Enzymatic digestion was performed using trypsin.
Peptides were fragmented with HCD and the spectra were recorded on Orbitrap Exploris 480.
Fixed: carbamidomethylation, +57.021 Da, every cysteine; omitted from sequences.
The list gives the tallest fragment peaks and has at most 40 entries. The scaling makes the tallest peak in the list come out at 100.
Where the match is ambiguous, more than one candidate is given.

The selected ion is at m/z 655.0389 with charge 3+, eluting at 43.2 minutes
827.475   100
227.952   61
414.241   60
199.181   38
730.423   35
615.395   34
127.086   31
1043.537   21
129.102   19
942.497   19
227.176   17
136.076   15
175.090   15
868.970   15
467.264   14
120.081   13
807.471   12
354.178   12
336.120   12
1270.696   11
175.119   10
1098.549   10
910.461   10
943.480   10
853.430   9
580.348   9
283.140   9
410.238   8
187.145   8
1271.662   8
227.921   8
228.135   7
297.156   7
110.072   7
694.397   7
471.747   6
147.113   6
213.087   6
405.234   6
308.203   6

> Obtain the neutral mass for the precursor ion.
1962.095 Da; that is (m/z − 1.00728) times 3.

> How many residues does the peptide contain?
Length: 20 residues.

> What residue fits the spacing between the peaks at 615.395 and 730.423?
Delta = 115.028; match: aspartate (D) (residue mass 115.027).

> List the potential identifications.
LLGPGAAINLTDPDGALAKR (prob. 99%)

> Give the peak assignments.
175.119 y1; 199.181 a2; 213.087 int(DP); 227.176 b2; 228.135 int(IN); 283.140 int(GPGA); 297.156 int(PGAA); 308.203 y6^2; 405.234 y8-H2O^2; 410.238 int(PGAAI); 414.241 y8^2; 471.747 y9^2; 580.348 b7; 615.395 y6; 730.423 y7; 807.471 b9; 827.475 y8; 868.970 y18^2; 942.497 y9; 1043.537 y10; 1270.696 y12

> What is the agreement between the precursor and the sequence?
The error is +2.6 ppm, given a calculated m/z of 655.0372.

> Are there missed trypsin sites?
1 in total, after K19.

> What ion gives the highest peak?
That's y8 at m/z 827.475, in other words the last 8 residues (PDGALAKR), charge 1+.